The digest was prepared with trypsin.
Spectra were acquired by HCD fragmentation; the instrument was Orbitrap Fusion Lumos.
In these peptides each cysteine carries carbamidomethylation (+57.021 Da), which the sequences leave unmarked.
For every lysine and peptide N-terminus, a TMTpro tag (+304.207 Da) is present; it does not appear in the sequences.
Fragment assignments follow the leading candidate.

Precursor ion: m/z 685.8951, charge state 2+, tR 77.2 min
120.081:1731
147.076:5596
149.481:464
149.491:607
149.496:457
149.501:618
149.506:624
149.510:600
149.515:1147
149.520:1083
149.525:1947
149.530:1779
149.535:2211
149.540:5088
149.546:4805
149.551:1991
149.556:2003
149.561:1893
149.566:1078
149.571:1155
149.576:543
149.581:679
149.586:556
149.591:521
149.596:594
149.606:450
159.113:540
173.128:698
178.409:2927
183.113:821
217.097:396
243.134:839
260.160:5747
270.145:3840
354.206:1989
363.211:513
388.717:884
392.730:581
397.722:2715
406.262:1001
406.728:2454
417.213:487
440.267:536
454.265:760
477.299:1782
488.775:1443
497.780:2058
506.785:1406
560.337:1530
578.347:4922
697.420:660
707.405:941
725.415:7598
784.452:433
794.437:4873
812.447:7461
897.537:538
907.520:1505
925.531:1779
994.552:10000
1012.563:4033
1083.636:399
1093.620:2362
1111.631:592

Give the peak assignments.
ion	m/z
y1	147.076
y2	260.160
b1	406.262
b2	477.299
b3	578.347
b4	725.415
b5	812.447
b6	925.531
b7	1012.563
b8	1111.631
y2-NH3	243.134
b3-H2O	560.337
b4-H2O	707.405
b5-H2O	794.437
b6-H2O	907.520
b7-H2O	994.552
b8-H2O	1093.620
a4	697.420
a5	784.452
a6	897.537
a8	1083.636
imm F	120.081

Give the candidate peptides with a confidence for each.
{"TATFSISVLQ": "99%"}

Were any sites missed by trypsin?
None present.

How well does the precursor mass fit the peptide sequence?
Error in ppm: -1.5 (calculated m/z 685.8962).

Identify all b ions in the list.
b1, b2, b3, b4, b5, b6, b7 and b8.